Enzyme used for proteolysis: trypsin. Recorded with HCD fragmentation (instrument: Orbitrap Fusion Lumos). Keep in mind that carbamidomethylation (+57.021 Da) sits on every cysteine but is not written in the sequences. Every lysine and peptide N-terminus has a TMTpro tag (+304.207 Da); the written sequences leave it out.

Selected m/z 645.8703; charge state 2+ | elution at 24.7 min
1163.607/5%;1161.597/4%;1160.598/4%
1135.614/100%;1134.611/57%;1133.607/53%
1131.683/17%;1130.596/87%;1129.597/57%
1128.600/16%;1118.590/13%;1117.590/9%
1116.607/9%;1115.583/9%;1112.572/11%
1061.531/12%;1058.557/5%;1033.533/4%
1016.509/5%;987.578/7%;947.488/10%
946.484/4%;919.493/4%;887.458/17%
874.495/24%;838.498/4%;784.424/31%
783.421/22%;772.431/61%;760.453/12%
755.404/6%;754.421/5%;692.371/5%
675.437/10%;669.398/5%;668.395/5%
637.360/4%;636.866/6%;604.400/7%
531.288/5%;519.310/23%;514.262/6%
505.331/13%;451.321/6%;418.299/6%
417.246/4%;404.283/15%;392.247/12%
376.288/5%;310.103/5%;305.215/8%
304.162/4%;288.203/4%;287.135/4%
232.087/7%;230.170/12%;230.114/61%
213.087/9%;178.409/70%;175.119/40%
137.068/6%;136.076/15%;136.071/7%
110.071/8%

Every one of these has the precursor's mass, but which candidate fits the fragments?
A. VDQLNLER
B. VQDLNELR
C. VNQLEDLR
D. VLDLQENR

A, namely VDQLNLER.

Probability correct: 99%
Annotated peaks: 175.119 -> y1; 287.135 -> y2-17; 304.162 -> y2; 305.215 -> whole tag; 376.288 -> a1; 404.283 -> b1; 417.246 -> y3; 514.262 -> y4-17; 519.310 -> b2; 531.288 -> y4; 636.866 -> prec-18(2+); 637.360 -> prec-17(2+); 754.421 -> y6-18; 755.404 -> y6-17; 760.453 -> b4; 772.431 -> y6; 874.495 -> b5; 887.458 -> y7; 987.578 -> b6